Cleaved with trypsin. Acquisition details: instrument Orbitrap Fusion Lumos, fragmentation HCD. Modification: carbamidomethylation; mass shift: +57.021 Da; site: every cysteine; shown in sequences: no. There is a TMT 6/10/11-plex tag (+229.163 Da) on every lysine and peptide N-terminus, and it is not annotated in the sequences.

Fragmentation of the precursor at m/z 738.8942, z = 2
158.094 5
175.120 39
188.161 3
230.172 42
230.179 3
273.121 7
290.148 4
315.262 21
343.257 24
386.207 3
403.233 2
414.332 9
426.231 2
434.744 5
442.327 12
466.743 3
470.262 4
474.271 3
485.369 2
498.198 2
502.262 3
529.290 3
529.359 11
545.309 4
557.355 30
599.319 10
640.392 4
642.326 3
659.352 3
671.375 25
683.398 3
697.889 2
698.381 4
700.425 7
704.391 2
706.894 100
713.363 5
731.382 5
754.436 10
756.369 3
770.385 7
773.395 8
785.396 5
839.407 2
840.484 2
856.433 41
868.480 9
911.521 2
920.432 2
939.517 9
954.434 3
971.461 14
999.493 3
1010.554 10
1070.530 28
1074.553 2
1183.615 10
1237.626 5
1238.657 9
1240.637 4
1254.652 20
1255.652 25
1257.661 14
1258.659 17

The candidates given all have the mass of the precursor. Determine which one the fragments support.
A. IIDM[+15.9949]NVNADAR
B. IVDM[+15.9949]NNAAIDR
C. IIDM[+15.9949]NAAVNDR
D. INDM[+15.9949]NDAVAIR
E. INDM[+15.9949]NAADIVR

Choice B (IVDM[+15.9949]NNAAIDR). Number of matched b and y ions: 2 for A, 13 for B, 3 for C, 2 for D and 2 for E.

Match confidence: secure
Ions assigned: 175.120 [y1] | 290.148 [y2] | 403.233 [y3] | 474.271 [y4] | 545.309 [y5] | 659.352 [y6] | 773.395 [y7] | 920.432 [y8] | 343.257 [b1] | 442.327 [b2] | 557.355 [b3] | 704.391 [b4] | 1074.553 [b8] | 158.094 [y1-17] | 273.121 [y2-17] | 386.207 [y3-17] | 642.326 [y6-17] | 756.369 [y7-17] | 856.433 [y8-64] | 971.461 [y9-64] | 1070.530 [y10-64] | 640.392 [b4-64] | 754.436 [b5-64] | 868.480 [b6-64] | 939.517 [b7-64] | 1010.554 [b8-64] | 315.262 [a1] | 414.332 [a2] | 529.359 [a3] | 706.894 [p-64^2] | 230.172 [tag ion]